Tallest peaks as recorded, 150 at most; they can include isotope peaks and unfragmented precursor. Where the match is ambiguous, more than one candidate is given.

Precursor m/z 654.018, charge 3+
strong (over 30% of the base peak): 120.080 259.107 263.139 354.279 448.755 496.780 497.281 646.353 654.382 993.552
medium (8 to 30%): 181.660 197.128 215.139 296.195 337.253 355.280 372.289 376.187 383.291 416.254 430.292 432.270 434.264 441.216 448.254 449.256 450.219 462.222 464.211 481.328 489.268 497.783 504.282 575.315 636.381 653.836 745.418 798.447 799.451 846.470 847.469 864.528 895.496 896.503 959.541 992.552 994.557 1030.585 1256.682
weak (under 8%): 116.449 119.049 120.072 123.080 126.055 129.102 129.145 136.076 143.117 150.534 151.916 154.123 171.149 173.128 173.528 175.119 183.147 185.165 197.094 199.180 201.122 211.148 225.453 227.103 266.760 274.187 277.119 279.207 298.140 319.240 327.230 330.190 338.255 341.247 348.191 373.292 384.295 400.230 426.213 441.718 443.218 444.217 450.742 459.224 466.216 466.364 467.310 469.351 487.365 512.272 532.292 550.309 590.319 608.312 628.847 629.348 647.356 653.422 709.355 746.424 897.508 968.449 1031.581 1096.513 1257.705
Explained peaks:
175.12: y1
274.19: y2
504.28: y4
575.32: y5
646.35: y6
745.42: y7
846.47: y8
959.54: y9
1030.59: y10
1256.68: y12
628.85: y12++
277.12: b2
376.19: b3
489.27: b4
590.32: b5
259.11: b2-H2O
348.19: a3
298.14: PEA internal
512.27: PEALT internal
120.08: Imm-F
629.35: y12++ isotope
647.36: y6 isotope
746.42: y7 isotope
847.47: y8 isotope
1031.58: y10 isotope
Candidate: (ac)-SFVITNPEALTVAATEVR
ID confidence: very high
Calculated mass: 1959.0313 Da | Bond coverage: 14 of 17 | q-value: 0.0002

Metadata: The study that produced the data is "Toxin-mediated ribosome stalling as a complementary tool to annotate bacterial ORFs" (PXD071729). Species sampled: Mycobacterium tuberculosis H37Rv. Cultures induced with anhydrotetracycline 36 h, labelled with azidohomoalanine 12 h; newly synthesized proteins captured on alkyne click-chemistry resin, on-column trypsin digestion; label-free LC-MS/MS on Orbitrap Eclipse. Proteins were subjected to digestion with trypsin. Which instrument? Orbitrap Eclipse.